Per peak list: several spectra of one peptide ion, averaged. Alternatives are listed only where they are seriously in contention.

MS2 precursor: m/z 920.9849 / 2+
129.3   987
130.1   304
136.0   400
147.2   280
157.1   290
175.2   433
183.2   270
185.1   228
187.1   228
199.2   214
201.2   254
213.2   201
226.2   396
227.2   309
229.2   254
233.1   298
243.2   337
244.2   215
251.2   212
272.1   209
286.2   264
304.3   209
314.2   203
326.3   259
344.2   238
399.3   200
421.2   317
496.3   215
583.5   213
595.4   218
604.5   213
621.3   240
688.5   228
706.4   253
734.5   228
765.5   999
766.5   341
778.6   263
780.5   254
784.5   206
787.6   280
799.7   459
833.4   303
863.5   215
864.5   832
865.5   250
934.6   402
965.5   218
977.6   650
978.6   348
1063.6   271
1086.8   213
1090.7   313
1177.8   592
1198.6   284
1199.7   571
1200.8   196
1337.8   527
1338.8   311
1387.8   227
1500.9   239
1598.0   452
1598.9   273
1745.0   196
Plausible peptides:
1. DKPYC[Carbamidomethyl]SLLVGLVSAYR (confidence 0.99)
Molecular formula: C83H133N21O24S
Order not shown by the fragments: L7-V9, G10-L11, S13-Y15
Fragment ions: 136.0 is Y immonium | 157.1 is y1-H2O | 175.2 is y1 | 226.2 is b2-H2O | 244.2 is b2 | 496.3 is y4 | 595.4 is y5 | 734.5 is b6-NH3 | 765.5 is y7 | 766.5 is y7 M+1 | 799.7 is y14 2+ | 863.5 is y15 2+ | 864.5 is b7 or y8 | 977.6 is y9 or b8 | 1090.7 is y10 | 1177.8 is y11 | 1337.8 is y12 | 1338.8 is y12 M+1 | 1500.9 is y13 | 1598.0 is y14 | 1598.9 is y14 M+1

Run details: In terms of species, the sample is from Zea mays. The data were collected using HCD fragmentation. Fragment m/z values are accurate only to about 0.5.